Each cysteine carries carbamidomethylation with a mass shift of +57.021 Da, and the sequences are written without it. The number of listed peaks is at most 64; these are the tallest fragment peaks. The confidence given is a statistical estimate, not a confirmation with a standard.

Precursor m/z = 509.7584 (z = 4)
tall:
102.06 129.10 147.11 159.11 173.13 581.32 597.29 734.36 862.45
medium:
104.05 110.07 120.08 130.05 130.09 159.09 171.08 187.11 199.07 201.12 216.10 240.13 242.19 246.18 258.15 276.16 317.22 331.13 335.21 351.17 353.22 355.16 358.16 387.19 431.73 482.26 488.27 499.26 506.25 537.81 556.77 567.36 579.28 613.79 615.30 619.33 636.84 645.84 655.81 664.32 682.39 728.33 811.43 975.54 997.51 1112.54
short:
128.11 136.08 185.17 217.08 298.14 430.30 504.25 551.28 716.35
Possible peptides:
- EKLEDMESVLKDLTEEK 99%
Error: +0.7 ppm | Explained intensity: 64% | Bonds covered: 12 of 16 | Protein match: Gasdermin-B (GSDMB, Q8TAX9) | Neutral mass: 2035.004 Da | Stretches of unproven order: E1-K2, L3-D5, T14-E15
Annotation: [(129.10, "y1-H2O"), (581.32, "y10^2"), (734.36, "y6"), (147.11, "y1"), (102.06, "a1"), (597.29, "b5-H2O"), (159.11, "int(SV-CO)"), (862.45, "y7"), (488.27, "y8^2"), (104.05, "immonium M"), (258.15, "b2"), (636.84, "y11-H2O^2"), (240.13, "b2-H2O"), (645.84, "y11^2"), (276.16, "y2"), (615.30, "b5"), (130.09, "y1-NH3"), (975.54, "y8"), (506.25, "y4"), (187.11, "int(SV)"), (482.26, "b4-H2O"), (431.73, "y7^2"), (353.22, "b3-H2O"), (728.33, "b6-H2O"), (619.33, "y5"), (579.28, "b10-NH3^2"), (387.19, "y3-H2O"), (537.81, "y9^2"), (199.07, "int(ES-H2O)"), (242.19, "int(KL)"), (358.16, "int(LED)"), (716.35, "y6-H2O"), (217.08, "int(ES)")]

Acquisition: The sample was obtained from Homo sapiens. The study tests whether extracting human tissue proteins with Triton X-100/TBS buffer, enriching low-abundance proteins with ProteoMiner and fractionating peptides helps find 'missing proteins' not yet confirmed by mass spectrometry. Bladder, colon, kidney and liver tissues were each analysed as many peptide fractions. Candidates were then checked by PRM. Conditions of this sample: material: bladder tissue; method: LC-MS/MS, Q Exactive HF. Digestion of the proteins employed trypsin. The spectra were recorded with HCD fragmentation.